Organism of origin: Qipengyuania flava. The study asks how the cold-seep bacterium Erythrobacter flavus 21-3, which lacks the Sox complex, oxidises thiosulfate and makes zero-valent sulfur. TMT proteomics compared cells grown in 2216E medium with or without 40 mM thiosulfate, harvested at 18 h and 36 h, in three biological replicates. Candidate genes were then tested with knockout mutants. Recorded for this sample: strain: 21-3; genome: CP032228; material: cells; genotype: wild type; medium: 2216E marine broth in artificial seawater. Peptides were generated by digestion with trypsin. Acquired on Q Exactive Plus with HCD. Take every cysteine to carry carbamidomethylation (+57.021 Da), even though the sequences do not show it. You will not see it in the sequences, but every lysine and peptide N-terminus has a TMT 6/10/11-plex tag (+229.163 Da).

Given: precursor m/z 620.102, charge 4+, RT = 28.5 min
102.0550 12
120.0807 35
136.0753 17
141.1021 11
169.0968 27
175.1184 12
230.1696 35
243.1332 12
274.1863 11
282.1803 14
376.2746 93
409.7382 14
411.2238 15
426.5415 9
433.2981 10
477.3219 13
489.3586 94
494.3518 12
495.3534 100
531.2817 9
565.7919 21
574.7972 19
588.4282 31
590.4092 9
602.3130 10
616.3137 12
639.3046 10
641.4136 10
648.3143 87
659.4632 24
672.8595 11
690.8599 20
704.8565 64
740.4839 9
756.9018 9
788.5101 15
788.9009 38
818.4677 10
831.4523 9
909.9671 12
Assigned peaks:
m/z 102.06: imm. E
m/z 120.08: imm. F
m/z 141.10: internal-PA-CO
m/z 169.10: internal-PA
m/z 230.17: cleaved tag
m/z 243.13: internal-LE
m/z 282.18: internal-IPA
m/z 376.27: y1
m/z 409.74: b5(2+)
m/z 411.22: internal-PALE
m/z 489.36: y2
m/z 531.28: b8(2+)
m/z 565.79: b9-H2O(2+)
m/z 574.80: b9(2+)
m/z 588.43: y3
m/z 639.30: b10-H2O(2+)
m/z 648.31: b10(2+)
m/z 659.46: y4
m/z 704.86: b11(2+)
m/z 788.51: y5
m/z 788.90: b13(2+)
m/z 818.47: b5
m/z 909.97: b15(2+)
Assignment: RFGLDGGESM(ox)IPALEAVIK
Assignment confidence: confident, 99%
Lower-ranked matches: none close
Calculated mass: 2476.3765 Da; Share of listed intensity explained: 71%; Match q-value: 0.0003; Measured neutral mass: 2476.379 Da; Order not shown by the fragments: R1-D5, G6-E8, P12-A13